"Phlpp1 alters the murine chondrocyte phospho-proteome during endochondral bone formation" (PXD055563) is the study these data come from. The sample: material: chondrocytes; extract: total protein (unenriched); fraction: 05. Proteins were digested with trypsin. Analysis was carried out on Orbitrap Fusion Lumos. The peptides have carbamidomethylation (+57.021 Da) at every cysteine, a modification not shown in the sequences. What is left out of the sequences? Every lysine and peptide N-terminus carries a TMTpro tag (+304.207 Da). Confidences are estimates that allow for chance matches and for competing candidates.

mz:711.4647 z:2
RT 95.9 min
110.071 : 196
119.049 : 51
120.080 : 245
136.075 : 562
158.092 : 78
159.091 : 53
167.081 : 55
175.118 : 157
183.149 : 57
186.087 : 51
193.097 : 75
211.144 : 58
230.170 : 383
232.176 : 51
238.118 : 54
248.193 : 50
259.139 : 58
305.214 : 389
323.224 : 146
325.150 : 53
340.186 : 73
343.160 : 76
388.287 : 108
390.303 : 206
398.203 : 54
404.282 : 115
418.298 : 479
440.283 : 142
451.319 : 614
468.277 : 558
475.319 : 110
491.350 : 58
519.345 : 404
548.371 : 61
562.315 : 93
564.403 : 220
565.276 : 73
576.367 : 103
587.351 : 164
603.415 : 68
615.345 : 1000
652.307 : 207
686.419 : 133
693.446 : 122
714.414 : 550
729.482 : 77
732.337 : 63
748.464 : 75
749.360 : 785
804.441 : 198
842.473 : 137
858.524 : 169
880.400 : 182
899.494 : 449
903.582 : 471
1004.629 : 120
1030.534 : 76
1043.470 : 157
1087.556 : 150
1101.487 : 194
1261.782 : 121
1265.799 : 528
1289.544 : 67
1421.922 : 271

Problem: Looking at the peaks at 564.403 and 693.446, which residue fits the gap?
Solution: The gap comes to 129.043. The residue that fits is glutamate (E), residue mass 129.043.

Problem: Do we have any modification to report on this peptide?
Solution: Modifications to report: none.

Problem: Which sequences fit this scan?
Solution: LTPLELK (confidence 99%)

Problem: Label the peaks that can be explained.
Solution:
305.21 → cleaved tag
340.19 → int. PLE
390.30 → a1
418.30 → b1
451.32 → y1
491.35 → a2
519.35 → b2
564.40 → y2
693.45 → y3
729.48 → b4
858.52 → b5
903.58 → y5
1004.63 → y6
1421.92 → precursor
Likely co-fragmented peptide: YFVQGMGYMPSASMTR [z=3] - y1 175.12, y5 565.28, b2 615.35, y6 652.31, b3 714.41, y7 749.36, b4 842.47, y8 880.40, b5 899.49, b6 1030.53, y9 1043.47, b7 1087.56